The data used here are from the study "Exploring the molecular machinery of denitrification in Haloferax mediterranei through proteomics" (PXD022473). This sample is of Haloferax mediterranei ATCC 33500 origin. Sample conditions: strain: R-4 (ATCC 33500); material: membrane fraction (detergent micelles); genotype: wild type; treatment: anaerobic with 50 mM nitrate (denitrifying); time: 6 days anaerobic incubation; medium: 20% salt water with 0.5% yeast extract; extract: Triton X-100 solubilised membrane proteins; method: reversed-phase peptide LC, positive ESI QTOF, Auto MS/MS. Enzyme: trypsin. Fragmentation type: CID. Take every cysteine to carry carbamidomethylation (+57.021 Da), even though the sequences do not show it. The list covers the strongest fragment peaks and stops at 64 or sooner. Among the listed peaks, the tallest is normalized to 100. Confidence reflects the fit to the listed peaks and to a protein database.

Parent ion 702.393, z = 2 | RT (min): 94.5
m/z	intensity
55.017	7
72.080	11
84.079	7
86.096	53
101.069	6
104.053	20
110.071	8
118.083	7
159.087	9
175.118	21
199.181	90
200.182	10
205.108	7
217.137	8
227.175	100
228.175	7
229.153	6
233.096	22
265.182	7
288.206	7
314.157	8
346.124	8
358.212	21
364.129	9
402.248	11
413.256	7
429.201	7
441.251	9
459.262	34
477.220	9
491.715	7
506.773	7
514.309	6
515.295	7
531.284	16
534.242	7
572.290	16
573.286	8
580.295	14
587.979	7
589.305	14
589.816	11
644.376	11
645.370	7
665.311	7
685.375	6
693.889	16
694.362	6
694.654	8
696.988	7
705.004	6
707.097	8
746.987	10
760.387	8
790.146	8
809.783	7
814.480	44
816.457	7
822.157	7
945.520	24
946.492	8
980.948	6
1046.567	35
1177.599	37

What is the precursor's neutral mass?
Mass (neutral) 1402.771 Da, computed as (m/z − 1.00728) × 2.

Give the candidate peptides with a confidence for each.
LIMTMLGLENIR
Confidence: almost certain, 99%
Lower-ranked matches: -

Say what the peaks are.
175.118 y1, 288.206 y2, 402.248 y3, 531.284 y4, 644.376 y5, 814.480 y7, 945.520 y8, 1046.567 y9, 1177.599 y10, 589.305 y10 2+, 227.175 b2, 358.212 b3, 459.262 b4, 580.295 y10-H2O 2+, 441.251 b4-H2O, 572.290 b5-H2O, 685.375 b6-H2O, 199.181 a2, 693.889 precursor-NH3 2+, 233.096 int MT, 477.220 int IMTM, 86.096 Imm-L/I, 104.053 Imm-M